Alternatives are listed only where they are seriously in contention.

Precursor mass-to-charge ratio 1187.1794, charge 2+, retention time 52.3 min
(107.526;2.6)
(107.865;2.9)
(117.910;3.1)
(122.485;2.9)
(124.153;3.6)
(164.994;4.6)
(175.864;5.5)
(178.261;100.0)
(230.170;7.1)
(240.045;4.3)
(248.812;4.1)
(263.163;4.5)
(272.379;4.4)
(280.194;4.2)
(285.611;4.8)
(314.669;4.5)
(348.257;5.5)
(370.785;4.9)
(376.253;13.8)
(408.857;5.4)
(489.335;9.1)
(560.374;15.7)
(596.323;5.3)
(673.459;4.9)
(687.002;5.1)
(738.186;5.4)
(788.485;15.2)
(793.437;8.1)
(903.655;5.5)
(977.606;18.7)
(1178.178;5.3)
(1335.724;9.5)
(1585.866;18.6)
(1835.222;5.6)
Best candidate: (tmtpro)-ALAIDHLNEDQLREK(tmtpro)
Match confidence: confident
Other possibilities: none
Modified residues: a TMTpro tag on the N-terminus and a TMTpro tag on K15 | Theoretical neutral mass: 2372.3309 Da | Precursor error: +5.6 ppm | Explained intensity: 38% | Bonds covered: 7 of 14 | From protein: Troponin T, cardiac muscle (Tnnt2, P50752) | Taxon: Mus musculus | Precursor neutral mass: 2372.344 Da | Order not fixed by the main ion series: H6-L7, N8-D10, Q11-K15
Annotated peaks: 977.606 is y5, 1335.724 is y8, 1585.866 is y10, 793.437 is y10++, 376.253 is b1, 489.335 is b2, 560.374 is b3, 673.459 is b4, 788.485 is b5, 348.257 is a1, 1178.178 is parent-H2O++

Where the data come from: The origin of the sample is Mus musculus. Sample details: material: heart. Digestion of the proteins employed trypsin. Peptides were fragmented with HCD and the spectra were recorded on Orbitrap Fusion Lumos.